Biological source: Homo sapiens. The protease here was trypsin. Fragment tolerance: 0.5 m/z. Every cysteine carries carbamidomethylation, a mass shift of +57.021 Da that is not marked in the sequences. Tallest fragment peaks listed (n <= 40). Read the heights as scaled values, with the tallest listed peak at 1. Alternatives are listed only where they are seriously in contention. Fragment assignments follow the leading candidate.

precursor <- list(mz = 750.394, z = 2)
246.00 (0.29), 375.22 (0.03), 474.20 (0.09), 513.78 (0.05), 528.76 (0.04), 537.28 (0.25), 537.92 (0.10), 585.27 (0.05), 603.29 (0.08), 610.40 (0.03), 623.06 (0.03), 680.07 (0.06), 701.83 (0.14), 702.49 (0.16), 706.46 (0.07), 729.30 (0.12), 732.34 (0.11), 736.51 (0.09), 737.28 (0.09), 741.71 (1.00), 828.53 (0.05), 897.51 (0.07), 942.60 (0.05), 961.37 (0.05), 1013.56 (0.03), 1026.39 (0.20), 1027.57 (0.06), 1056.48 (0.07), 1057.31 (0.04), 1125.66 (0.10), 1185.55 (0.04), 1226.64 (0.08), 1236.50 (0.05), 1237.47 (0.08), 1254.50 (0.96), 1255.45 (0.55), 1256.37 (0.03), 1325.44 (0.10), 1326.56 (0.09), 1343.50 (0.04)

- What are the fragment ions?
  246.00 y2, 375.22 y3, 474.20 y4, 603.29 y5, 537.28 y9(2+), 701.83 y12(2+), 897.51 b8, 1026.39 b9, 513.78 b9(2+), 1125.66 b10, 1254.50 b11, 1325.44 b12, 585.27 y5-18, 942.60 y8-17, 1056.48 y9-17, 1185.55 y10-17, 610.40 b6-18, 1236.50 b11-18, 1237.47 b11-17, 1226.64 a11, 741.71 precursor-18(2+), 1027.57 b9 isotope, 1057.31 y9-17 isotope, 1255.45 b11 isotope, 1326.56 b12 isotope

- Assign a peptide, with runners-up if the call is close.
  [+26.0157]-ASLENSLREVEAR (0.90)

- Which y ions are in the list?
  y2, y3, y4, y5, y9 and y12.